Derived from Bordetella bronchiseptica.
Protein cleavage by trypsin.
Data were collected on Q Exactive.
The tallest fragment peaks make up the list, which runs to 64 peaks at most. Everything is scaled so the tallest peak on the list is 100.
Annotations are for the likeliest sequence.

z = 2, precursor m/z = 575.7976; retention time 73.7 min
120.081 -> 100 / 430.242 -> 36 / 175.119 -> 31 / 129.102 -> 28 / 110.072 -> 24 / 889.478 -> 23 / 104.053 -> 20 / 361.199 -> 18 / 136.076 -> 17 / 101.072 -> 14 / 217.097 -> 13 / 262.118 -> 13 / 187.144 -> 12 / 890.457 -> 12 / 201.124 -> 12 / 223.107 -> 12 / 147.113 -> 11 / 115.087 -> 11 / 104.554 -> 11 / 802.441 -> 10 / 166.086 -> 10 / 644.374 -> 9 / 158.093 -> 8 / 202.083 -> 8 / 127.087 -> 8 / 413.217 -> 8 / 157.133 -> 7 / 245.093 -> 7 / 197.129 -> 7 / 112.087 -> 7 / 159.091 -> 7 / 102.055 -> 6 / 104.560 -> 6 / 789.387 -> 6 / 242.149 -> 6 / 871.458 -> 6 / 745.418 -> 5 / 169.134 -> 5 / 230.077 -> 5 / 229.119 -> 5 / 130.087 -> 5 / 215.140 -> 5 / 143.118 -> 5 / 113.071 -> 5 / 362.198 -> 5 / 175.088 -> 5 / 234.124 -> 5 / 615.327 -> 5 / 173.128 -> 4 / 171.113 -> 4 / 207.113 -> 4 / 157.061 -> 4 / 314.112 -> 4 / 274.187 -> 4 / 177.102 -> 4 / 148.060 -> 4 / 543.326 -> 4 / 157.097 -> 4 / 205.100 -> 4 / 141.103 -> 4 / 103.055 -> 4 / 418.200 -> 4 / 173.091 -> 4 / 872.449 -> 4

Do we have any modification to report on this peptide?
No modifications to list.

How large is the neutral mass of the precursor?
Mass (neutral) 1149.581 Da, computed as (m/z − 1.00728) × 2.

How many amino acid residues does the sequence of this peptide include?
The peptide has 11 residues.

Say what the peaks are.
175.119: y(1) +R, 430.242: y(4) +PAS, 543.326: y(5) +I, 644.374: y(6) +T, 745.418: y(7) +T, 802.441: y(8) +G, 889.478: y(9) +S, 262.118: b(2) +FN, 158.093: y(1)-NH3, 413.217: y(4)-NH3, 871.458: y(9)-H2O, 872.449: y(9)-NH3, 245.093: b(2)-NH3, 234.124: a(2), 187.144: internal TI-CO, 197.129: internal TI-H2O, 202.083: internal NS, 215.140: internal TI, 112.087: R-NH3 immonium, 120.081: F immonium

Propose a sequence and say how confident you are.
FNSGTTIPASR
Confidence: high

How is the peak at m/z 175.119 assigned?
m/z: 175.119 | Ion: y(1) | Description: the last residue (R), charge 1+

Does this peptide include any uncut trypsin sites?
It has none.